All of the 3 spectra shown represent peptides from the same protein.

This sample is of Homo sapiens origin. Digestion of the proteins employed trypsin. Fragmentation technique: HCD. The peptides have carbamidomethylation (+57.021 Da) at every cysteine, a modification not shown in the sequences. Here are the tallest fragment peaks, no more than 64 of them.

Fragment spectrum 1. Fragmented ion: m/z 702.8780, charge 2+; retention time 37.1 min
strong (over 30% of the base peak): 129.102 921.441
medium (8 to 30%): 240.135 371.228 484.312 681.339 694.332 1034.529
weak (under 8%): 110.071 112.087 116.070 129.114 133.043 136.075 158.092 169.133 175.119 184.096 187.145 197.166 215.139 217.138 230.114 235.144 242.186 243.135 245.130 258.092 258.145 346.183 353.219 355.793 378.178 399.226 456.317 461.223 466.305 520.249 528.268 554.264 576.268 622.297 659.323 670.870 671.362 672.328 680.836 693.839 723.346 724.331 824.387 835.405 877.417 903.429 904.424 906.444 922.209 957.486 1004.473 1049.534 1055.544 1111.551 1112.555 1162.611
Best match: IEKIPTTFENGR, 0.99
Matched peaks:
m/z 175.12: y1
m/z 346.18: y3
m/z 622.30: y5
m/z 723.35: y6
m/z 824.39: y7
m/z 921.44: y8
m/z 461.22: y8²⁺
m/z 1034.53: y9
m/z 1162.61: y10
m/z 243.14: b2
m/z 371.23: b3
m/z 484.31: b4
m/z 158.09: y1-NH3
m/z 903.43: y8-H2O
m/z 904.42: y8-NH3
m/z 353.22: b3-H2O
m/z 466.31: b4-H2O
m/z 215.14: a2
m/z 456.32: a4
m/z 240.14: int. EK-H2O
m/z 242.19: int. KI
m/z 258.15: int. EK
m/z 576.27: int. PTTFE
m/z 112.09: R-NH3 immonium
m/z 129.11: R immonium

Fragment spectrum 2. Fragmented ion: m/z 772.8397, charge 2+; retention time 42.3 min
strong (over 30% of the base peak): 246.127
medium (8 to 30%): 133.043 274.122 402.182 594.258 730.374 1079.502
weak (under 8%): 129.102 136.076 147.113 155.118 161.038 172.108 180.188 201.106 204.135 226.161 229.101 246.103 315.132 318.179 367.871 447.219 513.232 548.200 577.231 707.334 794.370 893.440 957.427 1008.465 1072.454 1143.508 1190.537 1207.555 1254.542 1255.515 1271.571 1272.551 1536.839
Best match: CIQAN[Deamidated]YSLM[Oxidation]ENGK, 0.99
Matched peaks:
m/z 147.11: y1
m/z 204.14: y2
m/z 318.18: y3
m/z 447.22: y4
m/z 594.26: y5
m/z 707.33: y6
m/z 794.37: y7
m/z 957.43: y8
m/z 1072.45: y9
m/z 1143.51: y10
m/z 1271.57: y11
m/z 274.12: b2
m/z 402.18: b3
m/z 129.10: y1-H2O
m/z 577.23: y5-NH3
m/z 730.37: y7-CH4SO
m/z 893.44: y8-CH4SO
m/z 1008.47: y9-CH4SO
m/z 1079.50: y10-CH4SO
m/z 1207.56: y11-CH4SO
m/z 1254.54: y11-NH3
m/z 133.04: a1
m/z 246.13: a2
m/z 315.13: int. QAN[Deamidated]
m/z 136.08: Y immonium

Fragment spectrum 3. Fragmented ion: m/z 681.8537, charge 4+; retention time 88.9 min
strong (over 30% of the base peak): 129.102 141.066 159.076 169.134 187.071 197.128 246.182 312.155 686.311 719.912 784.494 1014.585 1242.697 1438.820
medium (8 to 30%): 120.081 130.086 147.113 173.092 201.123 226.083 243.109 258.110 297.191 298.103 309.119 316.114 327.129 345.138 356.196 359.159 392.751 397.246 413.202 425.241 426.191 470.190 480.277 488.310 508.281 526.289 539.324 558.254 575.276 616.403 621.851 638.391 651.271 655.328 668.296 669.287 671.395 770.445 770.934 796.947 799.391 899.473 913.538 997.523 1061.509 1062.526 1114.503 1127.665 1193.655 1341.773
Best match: ADGTVNQIEGEATPVN[Deamidated]LTEPAKLEVK, 0.99
Matched peaks:
m/z 147.11: y1
m/z 246.18: y2
m/z 488.31: y4
m/z 616.40: y5
m/z 784.49: y7
m/z 392.75: y7²⁺
m/z 913.54: y8
m/z 1014.59: y9
m/z 1127.67: y10
m/z 1242.70: y11
m/z 621.85: y11²⁺
m/z 1341.77: y12
m/z 1438.82: y13
m/z 719.91: y13²⁺
m/z 480.28: y13³⁺
m/z 187.07: b2
m/z 345.14: b4
m/z 558.25: b6
m/z 686.31: b7
m/z 799.39: b8
m/z 1114.50: b11
m/z 129.10: y1-H2O
m/z 130.09: y1-NH3
m/z 796.95: y15-H2O²⁺
m/z 226.08: b3-H2O
m/z 327.13: b4-H2O
m/z 668.30: b7-H2O
m/z 669.29: b7-NH3
m/z 159.08: a2
m/z 169.13: int. PV-CO
m/z 173.09: int. AT
m/z 197.13: int. PV
m/z 201.12: int. TV
m/z 243.11: int. NQ
m/z 258.11: int. GEA
m/z 297.19: int. PAK
m/z 298.10: int. EGE-H2O
m/z 312.16: int. PVN[Deamidated]
m/z 316.11: int. EGE
m/z 356.20: int. NQI
m/z 359.16: int. GEAT
m/z 413.20: int. TPVN[Deamidated]
m/z 425.24: int. PVN[Deamidated]L
m/z 526.29: int. PVN[Deamidated]LT
m/z 638.39: int. PAKLEV
m/z 655.33: int. PVN[Deamidated]LTE

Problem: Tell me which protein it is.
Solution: Apolipoprotein D (APOD, P05090).

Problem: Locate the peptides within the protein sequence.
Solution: IEKIPTTFENGR (49-60), CIQANYSLMENGK (61-73), ADGTVNQIEGEATPVNLTEPAKLEVK (83-108).

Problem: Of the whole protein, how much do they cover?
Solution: They cover 27% of the protein, 51 of its 189 residues.